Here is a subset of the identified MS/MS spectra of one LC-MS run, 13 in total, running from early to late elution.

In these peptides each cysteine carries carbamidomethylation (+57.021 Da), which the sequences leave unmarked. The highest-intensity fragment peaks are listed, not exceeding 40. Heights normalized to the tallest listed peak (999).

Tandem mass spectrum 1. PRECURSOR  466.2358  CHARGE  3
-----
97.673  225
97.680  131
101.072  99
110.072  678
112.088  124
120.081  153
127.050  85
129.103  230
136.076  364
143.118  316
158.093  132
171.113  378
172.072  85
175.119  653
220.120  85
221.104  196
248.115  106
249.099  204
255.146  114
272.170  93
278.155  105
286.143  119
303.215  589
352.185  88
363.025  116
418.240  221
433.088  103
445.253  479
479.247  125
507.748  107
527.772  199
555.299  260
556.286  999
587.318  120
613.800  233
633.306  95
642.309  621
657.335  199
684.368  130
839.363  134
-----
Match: LGDGPGSRPDAAQR
Estimated probability: 99%
What each peak is: 101.072 = Imm-Q, 112.088 = Imm-R-NH3, 143.118 = a2, 158.093 = y1-NH3, 171.113 = b2, 175.119 = y1, 286.143 = b3, 445.253 = y4, 479.247 = y9++, 527.772 = y10++, 556.286 = y11++, 613.800 = y12++, 633.306 = y13-H2O++, 642.309 = y13++, 657.335 = y6

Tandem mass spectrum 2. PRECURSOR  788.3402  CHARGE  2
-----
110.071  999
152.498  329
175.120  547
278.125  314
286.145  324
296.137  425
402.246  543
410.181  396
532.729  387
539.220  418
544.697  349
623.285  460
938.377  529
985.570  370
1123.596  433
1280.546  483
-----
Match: ASHNEVAEDMTSER
Estimated probability: 90%
What each peak is: 110.071 = Imm-H, 175.120 = y1, 278.125 = b3-H2O, 296.137 = b3, 410.181 = b4, 539.220 = b5, 623.285 = y5, 938.377 = y8, 1280.546 = y11

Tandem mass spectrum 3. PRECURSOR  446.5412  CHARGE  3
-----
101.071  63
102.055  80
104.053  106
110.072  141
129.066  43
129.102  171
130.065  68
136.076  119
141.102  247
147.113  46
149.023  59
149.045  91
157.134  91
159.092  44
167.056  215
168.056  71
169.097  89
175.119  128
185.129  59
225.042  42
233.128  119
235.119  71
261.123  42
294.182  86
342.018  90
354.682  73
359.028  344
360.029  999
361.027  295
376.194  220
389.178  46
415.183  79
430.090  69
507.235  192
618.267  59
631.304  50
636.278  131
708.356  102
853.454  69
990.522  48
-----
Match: KMWQGAEMSNR
Estimated probability: 99%
What each peak is: 101.071 = Imm-Q, 102.055 = Imm-E, 104.053 = Imm-M, 159.092 = Imm-W, 175.119 = y1, 376.194 = y3, 507.235 = y4, 618.267 = y5-H2O, 631.304 = b5, 636.278 = y5

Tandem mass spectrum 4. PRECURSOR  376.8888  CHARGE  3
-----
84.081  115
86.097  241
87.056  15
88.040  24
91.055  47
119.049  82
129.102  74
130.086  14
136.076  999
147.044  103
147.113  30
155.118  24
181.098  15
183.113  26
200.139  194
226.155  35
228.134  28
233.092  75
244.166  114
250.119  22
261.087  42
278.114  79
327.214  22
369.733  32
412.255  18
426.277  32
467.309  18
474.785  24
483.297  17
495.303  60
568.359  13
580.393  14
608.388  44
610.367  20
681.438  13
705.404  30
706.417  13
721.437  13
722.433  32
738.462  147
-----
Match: YNIGLRPAPK
Estimated probability: 99%
What each peak is: 84.081 = Imm-K-NH3, 86.097 = Imm-L/I, 87.056 = Imm-N, 129.102 = y1-H2O, 130.086 = y1-NH3, 136.076 = Imm-Y, 147.113 = y1, 200.139 = int NI-CO, 226.155 = y2-H2O, 228.134 = int NI, 244.166 = y2, 250.119 = a2, 261.087 = b2-NH3, 278.114 = b2, 327.214 = int GLR, 369.733 = y7++, 412.255 = y4, 426.277 = y8++, 474.785 = y9-NH3++, 483.297 = y9++, 568.359 = y5, 681.438 = y6, 721.437 = y7-NH3, 738.462 = y7

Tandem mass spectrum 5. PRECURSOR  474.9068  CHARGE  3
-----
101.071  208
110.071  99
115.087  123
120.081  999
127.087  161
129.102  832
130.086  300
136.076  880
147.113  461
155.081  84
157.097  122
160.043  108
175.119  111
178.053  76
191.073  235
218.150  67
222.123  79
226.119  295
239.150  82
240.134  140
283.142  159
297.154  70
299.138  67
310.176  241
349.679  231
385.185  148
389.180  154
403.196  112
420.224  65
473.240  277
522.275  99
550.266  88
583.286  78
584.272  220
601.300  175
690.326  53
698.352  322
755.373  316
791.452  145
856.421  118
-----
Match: QKYFTGPQYYK
Estimated probability: 99%
What each peak is: 101.071 = a1, 120.081 = b2-H2O++, 127.087 = int GP-CO, 129.102 = y1-H2O, 130.086 = y1-NH3, 136.076 = Imm-Y, 147.113 = y1, 155.081 = int GP, 226.119 = int PQ, 239.150 = b2-H2O, 240.134 = b2-NH3, 283.142 = int GPQ, 310.176 = y2, 349.679 = y5++, 389.180 = int PQY, 403.196 = b3-NH3, 420.224 = b3, 473.240 = y3, 550.266 = b4-NH3, 583.286 = y4-H2O, 584.272 = y4-NH3, 601.300 = y4, 698.352 = y5, 755.373 = y6, 856.421 = y7

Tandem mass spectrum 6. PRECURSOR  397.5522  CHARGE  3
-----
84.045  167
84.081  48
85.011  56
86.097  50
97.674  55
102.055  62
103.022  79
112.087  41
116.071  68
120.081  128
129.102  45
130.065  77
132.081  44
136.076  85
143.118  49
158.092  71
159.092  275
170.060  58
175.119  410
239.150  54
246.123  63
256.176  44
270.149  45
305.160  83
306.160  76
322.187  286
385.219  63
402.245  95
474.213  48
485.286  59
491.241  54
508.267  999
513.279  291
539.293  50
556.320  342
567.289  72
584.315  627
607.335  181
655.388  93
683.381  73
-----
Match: VREQAVWFR
Estimated probability: 99%
What each peak is: 84.045 = Imm-E-H2O, 102.055 = Imm-E, 112.087 = Imm-R-NH3, 120.081 = b2-NH3++, 158.092 = y1-NH3, 159.092 = Imm-W, 175.119 = y1, 239.150 = b2-NH3, 246.123 = y3-NH3++, 256.176 = b2, 305.160 = y2-NH3, 322.187 = y2, 385.219 = b3, 485.286 = a4, 491.241 = y3-NH3, 508.267 = y3, 513.279 = b4, 556.320 = a5, 567.289 = b5-NH3, 584.315 = b5, 607.335 = y4, 655.388 = a6, 683.381 = b6

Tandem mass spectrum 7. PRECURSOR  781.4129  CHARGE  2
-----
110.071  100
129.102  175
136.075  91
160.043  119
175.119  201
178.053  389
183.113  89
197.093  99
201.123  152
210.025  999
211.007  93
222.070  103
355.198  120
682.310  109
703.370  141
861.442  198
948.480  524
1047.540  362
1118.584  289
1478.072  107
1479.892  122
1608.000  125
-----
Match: LTSAAAVSSAAAESAVR
Estimated probability: 90%
What each peak is: 175.119 = y1, 355.198 = b4-H2O, 703.370 = y7, 861.442 = y9, 948.480 = y10, 1047.540 = y11, 1118.584 = y12

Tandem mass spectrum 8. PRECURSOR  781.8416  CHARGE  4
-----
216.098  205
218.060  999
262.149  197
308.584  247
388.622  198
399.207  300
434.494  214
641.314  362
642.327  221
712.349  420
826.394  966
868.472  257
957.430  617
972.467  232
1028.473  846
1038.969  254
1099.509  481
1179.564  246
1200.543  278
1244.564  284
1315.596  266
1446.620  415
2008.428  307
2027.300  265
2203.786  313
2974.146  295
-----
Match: GCPVCEDRELSASMAFNTAAMNAGNAHSR
Estimated probability: 90%
What each peak is: 216.098 = int NT, 218.060 = b2, 262.149 = y2, 399.207 = y3, 641.314 = y6, 712.349 = y7, 826.394 = y8, 957.430 = y9, 1028.473 = y10, 1099.509 = y11, 1200.543 = y12

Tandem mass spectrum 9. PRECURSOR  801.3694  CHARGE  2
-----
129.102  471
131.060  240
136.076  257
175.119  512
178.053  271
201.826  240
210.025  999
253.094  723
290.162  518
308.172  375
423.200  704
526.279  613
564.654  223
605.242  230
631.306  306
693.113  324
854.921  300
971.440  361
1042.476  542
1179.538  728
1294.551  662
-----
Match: GLHDHASGWDFFGR
Estimated probability: 90%
What each peak is: 175.119 = y1, 253.094 = int HD, 290.162 = b3-H2O, 308.172 = b3, 423.200 = b4, 526.279 = y4, 971.440 = y8, 1042.476 = y9, 1179.538 = y10, 1294.551 = y11

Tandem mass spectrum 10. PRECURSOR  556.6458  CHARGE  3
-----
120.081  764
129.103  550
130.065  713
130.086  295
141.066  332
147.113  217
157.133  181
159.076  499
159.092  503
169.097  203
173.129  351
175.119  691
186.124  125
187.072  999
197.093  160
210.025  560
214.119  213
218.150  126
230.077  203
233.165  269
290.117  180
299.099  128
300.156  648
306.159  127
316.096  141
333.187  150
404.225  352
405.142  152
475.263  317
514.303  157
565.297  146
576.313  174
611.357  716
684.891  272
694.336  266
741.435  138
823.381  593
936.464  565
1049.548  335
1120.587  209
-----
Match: GELFPNQLVRPLER
Estimated probability: 90%
What each peak is: 120.081 = Imm-F, 159.076 = a2, 175.119 = y1, 187.072 = b2, 300.156 = b3, 514.303 = y4, 611.357 = y10++, 684.891 = y11++, 741.435 = y12++
Likely also present: VNDSMALIEEMKMR (3+, m/z 556.27): 214.119 = b2, 306.159 = y2, 565.297 = y4, 694.336 = y5, 823.381 = y6, 936.464 = y7, 1049.548 = y8, 1120.587 = y9

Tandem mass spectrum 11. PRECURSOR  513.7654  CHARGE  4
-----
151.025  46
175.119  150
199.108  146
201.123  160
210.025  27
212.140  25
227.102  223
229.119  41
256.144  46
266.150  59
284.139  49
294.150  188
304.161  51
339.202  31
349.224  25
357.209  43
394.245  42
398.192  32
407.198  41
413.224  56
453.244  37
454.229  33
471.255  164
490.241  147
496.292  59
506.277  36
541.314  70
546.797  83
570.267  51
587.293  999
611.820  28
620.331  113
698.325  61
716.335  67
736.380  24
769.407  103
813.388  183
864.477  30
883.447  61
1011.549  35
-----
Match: DLKNPMKPPAFPEPWER
Estimated probability: 99%
What each peak is: 175.119 = y1, 199.108 = int PE-CO, 201.123 = a2, 227.102 = int PE, 229.119 = b2, 256.144 = int PW-CO, 266.150 = int PPA, 284.139 = int PW, 294.150 = y4++, 304.161 = y2, 339.202 = b3-H2O, 357.209 = b3, 394.245 = int KPPA, 398.192 = y6-H2O++, 407.198 = y6++, 453.244 = b4-H2O, 454.229 = b4-NH3, 471.255 = b4, 490.241 = y3, 546.797 = b10++, 570.267 = y4-NH3, 587.293 = y4, 611.820 = b11-NH3++, 620.331 = b11++, 698.325 = y5-H2O, 716.335 = y5, 813.388 = y6

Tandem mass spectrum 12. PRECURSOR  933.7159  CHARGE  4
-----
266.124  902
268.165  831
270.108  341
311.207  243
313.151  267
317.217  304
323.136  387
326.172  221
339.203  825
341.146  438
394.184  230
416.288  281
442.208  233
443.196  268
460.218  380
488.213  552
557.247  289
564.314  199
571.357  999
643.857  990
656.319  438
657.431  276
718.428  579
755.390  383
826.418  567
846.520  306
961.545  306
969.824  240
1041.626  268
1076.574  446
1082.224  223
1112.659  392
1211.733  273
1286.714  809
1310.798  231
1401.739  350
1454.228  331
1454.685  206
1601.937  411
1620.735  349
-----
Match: FDGPAPVAAPQNMNSTKTNEFIDPIDDKFPVSIR
Estimated probability: 90%
What each peak is: 268.165 = int APV, 270.108 = int DGP, 326.172 = int IDP, 339.203 = int APVA, 341.146 = int DGPA, 460.218 = a5, 488.213 = b5, 564.314 = int PVAAPQ, 571.357 = y5, 643.857 = y11++, 718.428 = y6, 826.418 = b9, 846.520 = y7, 961.545 = y8, 1076.574 = y9, 1082.224 = y29+++, 1286.714 = y11, 1401.739 = y12

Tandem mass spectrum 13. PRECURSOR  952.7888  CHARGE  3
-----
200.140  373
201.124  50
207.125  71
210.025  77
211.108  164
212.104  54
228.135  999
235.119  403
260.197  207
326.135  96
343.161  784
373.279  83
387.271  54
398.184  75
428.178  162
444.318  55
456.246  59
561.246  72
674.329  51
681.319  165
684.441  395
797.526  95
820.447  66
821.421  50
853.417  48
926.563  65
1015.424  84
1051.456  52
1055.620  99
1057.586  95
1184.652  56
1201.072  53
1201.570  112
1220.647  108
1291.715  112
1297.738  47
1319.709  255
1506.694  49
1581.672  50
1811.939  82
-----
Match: NLDIPHYYLFDDCRVDNMMALIK
Estimated probability: 90%
What each peak is: 200.140 = a2, 207.125 = int PH-CO, 211.108 = b2-NH3, 228.135 = b2, 235.119 = int PH, 260.197 = y2, 326.135 = b3-NH3, 343.161 = b3, 373.279 = y3, 398.184 = int PHY, 444.318 = y4, 456.246 = b4, 561.246 = int PHYY, 674.329 = int PHYYL, 820.447 = y7, 853.417 = b7, 1201.072 = y19++, 1201.570 = y19++ iso1, 1506.694 = b12

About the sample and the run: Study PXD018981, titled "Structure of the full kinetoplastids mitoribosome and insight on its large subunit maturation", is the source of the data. Organisms in this study: Leishmania tarentolae and Trypanosoma cruzi cruzi. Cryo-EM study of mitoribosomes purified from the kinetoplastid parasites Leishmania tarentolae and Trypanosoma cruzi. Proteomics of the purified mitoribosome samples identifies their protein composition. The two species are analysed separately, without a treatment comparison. Proteins were cut into peptides with trypsin. Run on Q Exactive, fragmented with HCD.